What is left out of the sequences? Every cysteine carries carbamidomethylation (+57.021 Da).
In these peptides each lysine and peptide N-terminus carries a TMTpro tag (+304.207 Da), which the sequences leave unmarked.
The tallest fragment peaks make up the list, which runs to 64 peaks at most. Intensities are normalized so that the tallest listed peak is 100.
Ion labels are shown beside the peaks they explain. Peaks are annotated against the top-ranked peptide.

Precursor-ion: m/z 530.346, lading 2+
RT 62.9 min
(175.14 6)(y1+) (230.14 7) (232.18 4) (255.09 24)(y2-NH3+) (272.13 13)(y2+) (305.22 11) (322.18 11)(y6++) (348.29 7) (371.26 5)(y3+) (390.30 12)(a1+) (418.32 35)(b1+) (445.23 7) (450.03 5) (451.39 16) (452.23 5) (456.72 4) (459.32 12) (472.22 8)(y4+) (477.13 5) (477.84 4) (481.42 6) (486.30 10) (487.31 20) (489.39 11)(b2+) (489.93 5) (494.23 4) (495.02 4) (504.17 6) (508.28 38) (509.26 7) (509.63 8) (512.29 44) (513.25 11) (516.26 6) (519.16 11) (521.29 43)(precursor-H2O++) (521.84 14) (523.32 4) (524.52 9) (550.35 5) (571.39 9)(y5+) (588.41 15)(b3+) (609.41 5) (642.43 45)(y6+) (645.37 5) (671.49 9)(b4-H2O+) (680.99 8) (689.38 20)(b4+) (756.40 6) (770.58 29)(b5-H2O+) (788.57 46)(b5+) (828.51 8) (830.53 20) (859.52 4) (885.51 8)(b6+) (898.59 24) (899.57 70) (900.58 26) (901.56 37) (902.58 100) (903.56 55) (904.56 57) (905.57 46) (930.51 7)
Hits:
1. IAVTVPR, probability 0.99
Mods: only the fixed ones
Formula: C42[13C]7H87N11[15N]2O12
Theoretical neutral mass: 1058.6773 Da
Share of listed intensity explained: 31%
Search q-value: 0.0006
Precursor neutral mass: 1058.677 Da

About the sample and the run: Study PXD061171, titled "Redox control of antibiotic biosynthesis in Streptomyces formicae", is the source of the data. The sample was taken from Streptomyces formicae. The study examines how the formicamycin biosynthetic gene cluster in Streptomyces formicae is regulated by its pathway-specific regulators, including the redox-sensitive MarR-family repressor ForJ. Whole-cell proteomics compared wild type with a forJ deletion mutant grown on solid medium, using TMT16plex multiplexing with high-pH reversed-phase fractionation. Experimental condition: material: whole-cell biomass; medium: SFM agar; time: 5 days growth. The enzyme used for digestion was trypsin. The instrument was Orbitrap Eclipse, and the fragmentation method was CID. Fragment tolerance: 0.5 m/z.